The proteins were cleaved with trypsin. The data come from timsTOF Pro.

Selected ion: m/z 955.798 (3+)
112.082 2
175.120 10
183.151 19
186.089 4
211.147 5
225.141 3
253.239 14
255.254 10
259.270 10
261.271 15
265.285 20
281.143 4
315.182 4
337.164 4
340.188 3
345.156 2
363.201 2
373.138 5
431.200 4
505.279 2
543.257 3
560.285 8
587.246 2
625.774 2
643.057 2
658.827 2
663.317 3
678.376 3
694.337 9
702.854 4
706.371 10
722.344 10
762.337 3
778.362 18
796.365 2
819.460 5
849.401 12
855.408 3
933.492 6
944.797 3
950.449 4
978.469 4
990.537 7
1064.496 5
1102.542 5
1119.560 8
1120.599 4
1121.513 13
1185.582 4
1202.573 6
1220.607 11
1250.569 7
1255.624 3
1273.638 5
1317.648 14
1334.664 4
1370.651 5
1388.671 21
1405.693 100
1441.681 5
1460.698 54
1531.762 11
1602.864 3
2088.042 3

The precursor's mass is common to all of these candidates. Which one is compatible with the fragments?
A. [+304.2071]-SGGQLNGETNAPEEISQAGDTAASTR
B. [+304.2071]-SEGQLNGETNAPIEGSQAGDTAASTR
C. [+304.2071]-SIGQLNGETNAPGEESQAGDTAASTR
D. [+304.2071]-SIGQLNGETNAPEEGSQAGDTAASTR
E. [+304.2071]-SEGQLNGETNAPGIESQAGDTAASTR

Option B, [+304.2071]-SEGQLNGETNAPIEGSQAGDTAASTR.

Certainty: high, 99%
Labelled peaks: 175.120 y1 | 183.151 PI-CO internal | 186.089 GQ internal | 211.147 PI internal | 340.188 PIE internal | 363.201 y3 | 505.279 y5 | 625.774 y13 2+ | 678.376 a4 | 706.371 b4 | 722.344 y15-NH3 2+ | 778.362 y8 | 819.460 b5 | 849.401 y9 | 933.492 b6 | 990.537 b7 | 1064.496 y11 | 1102.542 b8-NH3 | 1119.560 b8 | 1121.513 y12 | 1220.607 b9 | 1250.569 y13 | 1317.648 b10-NH3 | 1334.664 b10 | 1388.671 b11-NH3 | 1405.693 b11 | 1460.698 y15 | 1531.762 y16 | 2088.042 b18